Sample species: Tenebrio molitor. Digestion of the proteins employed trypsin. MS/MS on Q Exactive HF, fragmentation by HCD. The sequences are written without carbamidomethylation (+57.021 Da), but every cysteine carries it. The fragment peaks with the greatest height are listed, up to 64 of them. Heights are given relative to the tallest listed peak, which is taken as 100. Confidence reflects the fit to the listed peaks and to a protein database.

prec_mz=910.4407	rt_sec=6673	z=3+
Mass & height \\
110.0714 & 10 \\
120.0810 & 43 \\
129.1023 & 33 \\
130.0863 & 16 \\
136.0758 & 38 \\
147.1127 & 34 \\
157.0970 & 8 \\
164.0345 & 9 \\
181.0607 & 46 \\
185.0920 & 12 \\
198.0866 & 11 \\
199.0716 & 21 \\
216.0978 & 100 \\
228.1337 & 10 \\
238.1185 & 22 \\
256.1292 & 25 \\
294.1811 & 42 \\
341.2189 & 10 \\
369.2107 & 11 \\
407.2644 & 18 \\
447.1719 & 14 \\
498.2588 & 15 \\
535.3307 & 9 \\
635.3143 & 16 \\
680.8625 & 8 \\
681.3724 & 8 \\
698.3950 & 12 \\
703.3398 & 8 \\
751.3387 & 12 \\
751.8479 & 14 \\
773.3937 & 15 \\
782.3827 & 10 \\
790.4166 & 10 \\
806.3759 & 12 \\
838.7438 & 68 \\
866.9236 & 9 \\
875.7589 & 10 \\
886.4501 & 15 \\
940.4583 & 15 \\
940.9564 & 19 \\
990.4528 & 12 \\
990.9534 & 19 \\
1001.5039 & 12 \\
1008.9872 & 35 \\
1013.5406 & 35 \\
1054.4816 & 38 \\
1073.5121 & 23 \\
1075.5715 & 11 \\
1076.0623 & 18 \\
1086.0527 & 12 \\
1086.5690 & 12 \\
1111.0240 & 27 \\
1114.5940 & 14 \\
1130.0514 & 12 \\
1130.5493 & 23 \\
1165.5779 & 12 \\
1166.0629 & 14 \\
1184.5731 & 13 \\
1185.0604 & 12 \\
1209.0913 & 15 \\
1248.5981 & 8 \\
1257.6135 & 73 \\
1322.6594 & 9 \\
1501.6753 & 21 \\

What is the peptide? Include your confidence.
{"SQPSALEHFETSMRDPAFYQLFK": "99%"}

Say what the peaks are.
110.0714 imm H; 120.0810 imm F; 129.1023 y1-H2O; 130.0863 y1-NH3; 136.0758 imm Y; 147.1127 y1; 157.0970 internal-PS-CO; 185.0920 internal-PS; 198.0866 b2-H2O; 199.0716 b2-NH3; 216.0978 b2; 238.1185 internal-PSA-H2O; 256.1292 internal-PSA; 294.1811 y2; 407.2644 y3; 498.2588 internal-PSALE; 535.3307 y4; 635.3143 internal-PSALEH; 681.3724 y5-NH3; 698.3950 y5; 838.7438 y21+++; 866.9236 y14++; 940.4583 y15++; 940.9564 y15++ isotope; 1008.9872 y16++; 1013.5406 y8; 1073.5121 y17++; 1130.0514 y18++; 1130.5493 y18++ isotope; 1165.5779 y19++; 1209.0913 y20++; 1248.5981 y21-H2O++; 1257.6135 y21++